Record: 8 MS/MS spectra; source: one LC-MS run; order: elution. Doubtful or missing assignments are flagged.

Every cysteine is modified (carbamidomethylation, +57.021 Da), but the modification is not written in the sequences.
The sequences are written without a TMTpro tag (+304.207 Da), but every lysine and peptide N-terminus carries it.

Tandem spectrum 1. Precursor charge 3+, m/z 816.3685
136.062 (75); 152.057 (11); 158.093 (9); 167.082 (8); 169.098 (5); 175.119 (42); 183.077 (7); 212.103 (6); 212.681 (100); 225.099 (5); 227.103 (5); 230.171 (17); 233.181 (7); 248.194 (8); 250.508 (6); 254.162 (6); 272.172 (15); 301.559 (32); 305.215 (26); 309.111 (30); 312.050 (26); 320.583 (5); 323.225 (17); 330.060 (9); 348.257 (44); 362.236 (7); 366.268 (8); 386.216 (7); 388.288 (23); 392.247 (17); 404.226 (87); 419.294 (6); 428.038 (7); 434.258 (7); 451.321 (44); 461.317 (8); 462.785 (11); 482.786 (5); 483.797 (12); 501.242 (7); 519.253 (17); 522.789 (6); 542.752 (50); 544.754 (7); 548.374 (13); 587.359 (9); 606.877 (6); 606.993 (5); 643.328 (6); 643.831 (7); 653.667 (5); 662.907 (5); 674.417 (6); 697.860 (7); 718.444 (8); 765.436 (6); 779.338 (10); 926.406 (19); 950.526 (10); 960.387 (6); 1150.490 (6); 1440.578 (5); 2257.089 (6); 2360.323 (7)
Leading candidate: RGS(ph)GEPAEQSHFMEDGTAR isolated at M+1 (0.90); RGSGEPAEQS(ph)HFMEDGTAR isolated at M+1 (0.05)
The doubt is over which residue is modified.
Calculated mass: 2445.0705 Da
Share of listed intensity explained: 26%
Cleavages seen: 7 of 18
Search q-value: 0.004
Order not fixed by the main ion series: G2-Q9, S10-H11, M13-E14, G16-A18
Fragment matches under the best match:
175.119	y1
404.226	y4
519.253	y5
779.338	y7
926.406	y8
1150.490	y10
461.317	b1
158.093	y1-NH3
386.216	y4-H2O
501.242	y5-H2O
587.359	b3-H3PO4
643.328	b10-H3PO4²⁺
305.215	cleaved tag
643.831	b10-H3PO4²⁺ 13C

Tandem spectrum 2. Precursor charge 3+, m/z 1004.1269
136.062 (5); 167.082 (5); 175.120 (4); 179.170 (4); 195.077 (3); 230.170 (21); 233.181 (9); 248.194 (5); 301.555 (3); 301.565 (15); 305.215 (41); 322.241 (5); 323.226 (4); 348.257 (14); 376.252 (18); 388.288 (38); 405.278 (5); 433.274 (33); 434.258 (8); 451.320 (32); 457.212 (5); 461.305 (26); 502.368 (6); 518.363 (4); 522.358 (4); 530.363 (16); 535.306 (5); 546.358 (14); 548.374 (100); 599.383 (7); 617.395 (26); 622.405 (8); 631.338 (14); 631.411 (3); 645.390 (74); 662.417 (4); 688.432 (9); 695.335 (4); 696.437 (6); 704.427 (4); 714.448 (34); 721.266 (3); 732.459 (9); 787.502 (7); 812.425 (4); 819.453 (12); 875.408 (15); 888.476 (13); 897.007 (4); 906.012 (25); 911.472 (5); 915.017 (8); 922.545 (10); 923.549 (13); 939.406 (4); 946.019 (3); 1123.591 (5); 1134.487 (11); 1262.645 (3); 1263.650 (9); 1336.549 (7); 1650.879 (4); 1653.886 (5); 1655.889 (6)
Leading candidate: AM(ox)GDEDS(ph)GDSDTSPKPS(ph)PK isolated at M+1 (0.35); AM(ox)GDEDSGDSDTS(ph)PKPS(ph)PK isolated at M+1 (0.25); AM(ox)GDEDSGDS(ph)DTSPKPS(ph)PK isolated at M+1 (0.15); AM(ox)GDEDSGDSDT(ph)SPKPS(ph)PK isolated at M+1 (0.10)
The doubt is over which residue is modified.
Fragment matches under the best match:
451.320	y1
548.374	y2
812.425	y4
376.252	b1
695.335	b4
939.406	b6
530.363	y2-H2O
617.395	y3-H3PO4
714.448	y4-H3PO4
622.405	y6-H3PO4²⁺
631.338	b4-CH4SO
875.408	b6-CH4SO
348.257	a1
305.215	cleaved tag

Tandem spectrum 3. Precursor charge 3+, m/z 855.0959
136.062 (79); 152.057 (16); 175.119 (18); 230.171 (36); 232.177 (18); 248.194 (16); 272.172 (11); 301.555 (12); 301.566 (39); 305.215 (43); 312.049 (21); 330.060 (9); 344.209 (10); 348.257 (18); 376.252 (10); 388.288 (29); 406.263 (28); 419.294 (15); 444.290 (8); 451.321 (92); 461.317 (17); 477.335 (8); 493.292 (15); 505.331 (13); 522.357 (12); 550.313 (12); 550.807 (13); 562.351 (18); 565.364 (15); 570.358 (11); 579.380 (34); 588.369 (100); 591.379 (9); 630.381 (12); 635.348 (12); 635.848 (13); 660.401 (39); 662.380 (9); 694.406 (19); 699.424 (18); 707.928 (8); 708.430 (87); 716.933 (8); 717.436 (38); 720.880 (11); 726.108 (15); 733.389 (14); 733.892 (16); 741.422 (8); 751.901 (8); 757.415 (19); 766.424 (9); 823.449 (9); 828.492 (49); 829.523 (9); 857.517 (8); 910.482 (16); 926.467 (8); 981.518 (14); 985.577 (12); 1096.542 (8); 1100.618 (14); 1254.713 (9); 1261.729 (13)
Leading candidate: RPEAVQNTS(ph)VDASEDQK isolated at M+1 (0.60); RPEAVQNT(ph)SVDASEDQK isolated at M+1 (0.35)
The doubt is over which residue is modified.
Fragment matches under the best match:
451.321	y1
579.380	y2
694.406	y3
823.449	y4
910.482	y5
981.518	y6
1096.542	y7
461.317	b1
344.209	b3²⁺
857.517	b5
985.577	b6
493.292	b6²⁺
550.313	b7²⁺
562.351	y2-NH3
741.422	b4-NH3
635.348	b9-H3PO4²⁺
829.523	a5
305.215	cleaved tag
635.848	b9-H3PO4²⁺ 13C

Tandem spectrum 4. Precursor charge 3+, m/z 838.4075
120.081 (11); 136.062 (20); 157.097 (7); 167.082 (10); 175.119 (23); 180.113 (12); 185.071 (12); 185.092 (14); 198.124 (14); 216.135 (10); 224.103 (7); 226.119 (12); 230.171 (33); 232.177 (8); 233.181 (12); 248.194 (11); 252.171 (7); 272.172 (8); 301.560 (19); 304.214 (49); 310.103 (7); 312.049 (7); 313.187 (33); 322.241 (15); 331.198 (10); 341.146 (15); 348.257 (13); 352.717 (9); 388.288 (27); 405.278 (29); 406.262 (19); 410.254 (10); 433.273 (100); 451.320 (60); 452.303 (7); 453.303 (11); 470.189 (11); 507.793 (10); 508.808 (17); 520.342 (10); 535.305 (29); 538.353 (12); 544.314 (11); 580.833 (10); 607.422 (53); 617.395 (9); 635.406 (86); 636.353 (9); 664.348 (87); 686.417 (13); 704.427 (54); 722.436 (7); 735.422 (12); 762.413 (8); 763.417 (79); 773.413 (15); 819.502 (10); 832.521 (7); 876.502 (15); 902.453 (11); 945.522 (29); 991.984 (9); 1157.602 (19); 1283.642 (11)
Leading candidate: QPQDEFYDQAS(ph)PDKR isolated at M+1 (0.70); QPQDEFY(ph)DQASPDKR isolated at M+1 (0.15); something else (0.15)
The doubt is over which residue is modified.
Fragment matches under the best match:
175.119	y1
607.422	y2
304.214	y2²⁺
819.502	y4
410.254	y4²⁺
433.273	b1
773.413	b4
902.453	b5
544.314	y7-H3PO4²⁺
405.278	a1
341.146	internal PQD
470.189	internal PQDE
120.081	imm F

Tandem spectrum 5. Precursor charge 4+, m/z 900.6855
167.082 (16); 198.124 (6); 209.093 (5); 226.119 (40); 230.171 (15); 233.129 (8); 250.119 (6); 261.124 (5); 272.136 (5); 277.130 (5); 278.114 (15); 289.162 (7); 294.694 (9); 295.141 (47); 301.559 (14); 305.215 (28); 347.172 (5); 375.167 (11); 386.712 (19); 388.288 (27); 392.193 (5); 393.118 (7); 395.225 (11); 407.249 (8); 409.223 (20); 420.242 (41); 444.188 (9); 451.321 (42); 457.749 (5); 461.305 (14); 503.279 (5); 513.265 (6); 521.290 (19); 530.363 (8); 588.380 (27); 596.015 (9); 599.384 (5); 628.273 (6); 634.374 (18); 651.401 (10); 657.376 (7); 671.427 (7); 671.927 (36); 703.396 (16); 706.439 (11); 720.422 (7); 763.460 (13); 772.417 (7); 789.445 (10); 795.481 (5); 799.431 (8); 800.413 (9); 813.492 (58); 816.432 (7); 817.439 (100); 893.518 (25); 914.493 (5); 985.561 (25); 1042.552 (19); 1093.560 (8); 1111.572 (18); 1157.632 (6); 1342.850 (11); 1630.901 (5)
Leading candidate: DTLS(ph)NPQS(ph)PQPSPYNS(ph)PKPQHK (0.90); DTLS(ph)NPQSPQPS(ph)PYNS(ph)PKPQHK (0.10)
The doubt is over which residue is modified.
Calculated mass: 3598.7081 Da
Share of listed intensity explained: 63%
Cleavages seen: 7 of 21
Order not fixed by the main ion series: S4-S16, P17-K18, P19-Q20
Fragment matches under the best match:
451.321	y1
588.380	y2
294.694	y2²⁺
813.492	y4
407.249	y4²⁺
1342.850	y6
671.927	y6²⁺
420.242	b1
521.290	b2
634.374	b3
795.481	y4-H2O
706.439	y7-H3PO4²⁺
763.460	y8-H3PO4²⁺
893.518	y10-H3PO4²⁺
985.561	y12-H3PO4²⁺
503.279	b2-H2O
703.396	b4-H3PO4
817.439	b5-H3PO4
914.493	b6-H3PO4
1042.552	b7-H3PO4
198.124	internal PQ-CO
226.119	internal PQ
233.129	internal PY-CO
250.119	internal YN-CO
261.124	internal PY
278.114	internal YN
375.167	internal PYN
393.118	internal PQS(ph)
530.363	internal PK
305.215	cleaved tag

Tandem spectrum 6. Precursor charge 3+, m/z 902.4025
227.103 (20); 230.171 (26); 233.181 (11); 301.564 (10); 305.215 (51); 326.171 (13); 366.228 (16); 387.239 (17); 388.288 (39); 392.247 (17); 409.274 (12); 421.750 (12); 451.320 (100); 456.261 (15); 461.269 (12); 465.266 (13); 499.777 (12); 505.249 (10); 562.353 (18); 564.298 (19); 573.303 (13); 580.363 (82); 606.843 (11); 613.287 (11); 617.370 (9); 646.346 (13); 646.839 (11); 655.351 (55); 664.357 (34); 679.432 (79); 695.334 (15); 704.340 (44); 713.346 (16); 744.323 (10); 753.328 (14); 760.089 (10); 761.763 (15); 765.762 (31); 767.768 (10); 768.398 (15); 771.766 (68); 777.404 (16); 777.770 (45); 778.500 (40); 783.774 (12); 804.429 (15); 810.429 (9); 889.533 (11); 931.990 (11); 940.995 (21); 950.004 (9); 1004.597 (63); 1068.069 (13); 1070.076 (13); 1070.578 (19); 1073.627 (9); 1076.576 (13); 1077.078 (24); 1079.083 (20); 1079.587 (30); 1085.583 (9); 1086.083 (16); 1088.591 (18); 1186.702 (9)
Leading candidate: SS(ph)RRSS(ph)S(ph)ELS(ph)PEVVEK (0.10); SS(ph)RRS(ph)SS(ph)ELS(ph)PEVVEK (0.10); SS(ph)RRS(ph)S(ph)SELS(ph)PEVVEK (0.05); something else (0.75)
The doubt is over which residue is modified.
Fragment matches under the best match:
451.320	y1
580.363	y2
679.432	y3
778.500	y4
1004.597	y6
392.247	b1
562.353	y2-H2O
889.533	y5-H2O
1073.627	y7-H3PO4
1186.702	y8-H3PO4
461.269	b2-H3PO4
617.370	b3-H3PO4
387.239	b4-H3PO4²⁺
326.171	internal PEV
305.215	cleaved tag

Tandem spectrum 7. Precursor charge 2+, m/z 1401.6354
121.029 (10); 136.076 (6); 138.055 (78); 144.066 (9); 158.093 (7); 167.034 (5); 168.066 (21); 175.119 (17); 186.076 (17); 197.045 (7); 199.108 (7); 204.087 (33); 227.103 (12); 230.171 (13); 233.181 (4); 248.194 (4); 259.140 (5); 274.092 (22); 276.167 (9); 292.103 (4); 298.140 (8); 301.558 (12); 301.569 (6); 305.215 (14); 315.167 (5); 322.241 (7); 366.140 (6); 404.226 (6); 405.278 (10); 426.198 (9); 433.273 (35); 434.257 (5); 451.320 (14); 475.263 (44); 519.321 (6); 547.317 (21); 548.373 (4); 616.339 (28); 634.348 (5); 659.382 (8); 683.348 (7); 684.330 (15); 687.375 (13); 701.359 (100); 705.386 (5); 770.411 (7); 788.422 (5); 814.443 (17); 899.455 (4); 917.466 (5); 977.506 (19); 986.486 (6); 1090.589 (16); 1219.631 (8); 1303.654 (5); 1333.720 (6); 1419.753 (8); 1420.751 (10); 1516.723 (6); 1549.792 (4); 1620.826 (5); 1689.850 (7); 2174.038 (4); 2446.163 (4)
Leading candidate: QNSAT(ph)ES(ph)AESIEIYIPEAQTR isolated at M+1 (0.90)
Calculated mass: 2800.2530 Da
Share of listed intensity explained: 57%
Cleavages seen: 14 of 20
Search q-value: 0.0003
Order not fixed by the main ion series: T5-E9, S10-I11, P16-E17
Fragment matches:
175.119	y1
276.167	y2
404.226	y3
475.263	y4
701.359	y6
814.443	y7
977.506	y8
1090.589	y9
1219.631	y10
1419.753	y12
433.273	b1
547.317	b2
634.348	b3
705.386	b4
158.093	y1-NH3
259.140	y2-NH3
683.348	y6-H2O
684.330	y6-NH3
616.339	b3-H2O
687.375	b4-H2O
788.422	b5-H3PO4
917.466	b6-H3PO4
405.278	a1
519.321	a2
199.108	internal PE-CO
227.103	internal PE
298.140	internal PEA
426.198	internal PEAQ
136.076	imm Y
305.215	cleaved tag
1420.751	y12 13C

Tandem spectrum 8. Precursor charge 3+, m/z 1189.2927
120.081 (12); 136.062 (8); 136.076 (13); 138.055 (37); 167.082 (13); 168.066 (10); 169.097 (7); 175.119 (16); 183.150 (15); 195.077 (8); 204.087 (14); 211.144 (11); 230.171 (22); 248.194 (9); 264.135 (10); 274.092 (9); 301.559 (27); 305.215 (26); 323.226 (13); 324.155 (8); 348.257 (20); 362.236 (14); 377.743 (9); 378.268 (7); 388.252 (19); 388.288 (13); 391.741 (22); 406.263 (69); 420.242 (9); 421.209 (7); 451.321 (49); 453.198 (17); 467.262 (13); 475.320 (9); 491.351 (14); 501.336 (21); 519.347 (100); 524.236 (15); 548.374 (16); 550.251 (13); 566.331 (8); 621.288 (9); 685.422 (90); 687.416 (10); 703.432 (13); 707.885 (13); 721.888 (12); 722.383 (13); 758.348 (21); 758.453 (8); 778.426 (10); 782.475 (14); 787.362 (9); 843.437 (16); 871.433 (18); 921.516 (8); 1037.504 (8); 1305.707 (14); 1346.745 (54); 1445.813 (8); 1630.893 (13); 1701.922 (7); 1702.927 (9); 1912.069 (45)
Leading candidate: TLPS(ph)PPPEEAHLPLAGQVPSQLYAASLLQR isolated at M+1 (0.90)
Calculated mass: 3563.8714 Da
Share of listed intensity explained: 59%
Cleavages seen: 11 of 29
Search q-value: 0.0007
Order not fixed by the main ion series: P3-L12, P13-L14, G16-Q17, P19-L22, A25-Q29
Fragment matches:
175.119	y1
687.416	y6
758.453	y7
921.516	y8
1346.745	y12
1445.813	y13
1630.893	y15
1701.922	y16
1912.069	y18
406.263	b1
519.347	b2
501.336	b2-H2O
685.422	b4-H3PO4
782.475	b5-H3PO4
1305.707	b10-H3PO4
721.888	b11-H3PO4²⁺
778.426	b12-H3PO4²⁺
378.268	a1
491.351	a2
183.150	internal LP-CO
211.144	internal LP
324.155	internal PPE
421.209	internal PPPE
453.198	internal PPEE
467.262	internal PLAGQ
524.236	internal PPEEA
550.251	internal PPPEE
566.331	internal PLAGQV
621.288	internal PPPEEA
136.076	imm Y
305.215	cleaved tag
722.383	b11-H3PO4²⁺ 13C
1702.927	y16 13C

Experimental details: Species sampled: Mus musculus. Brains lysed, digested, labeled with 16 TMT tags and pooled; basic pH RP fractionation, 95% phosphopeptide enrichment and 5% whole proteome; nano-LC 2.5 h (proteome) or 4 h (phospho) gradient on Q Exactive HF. Sample details: material: brain. The proteins were cleaved with trypsin. Spectra from Q Exactive HF, fragmentation method HCD.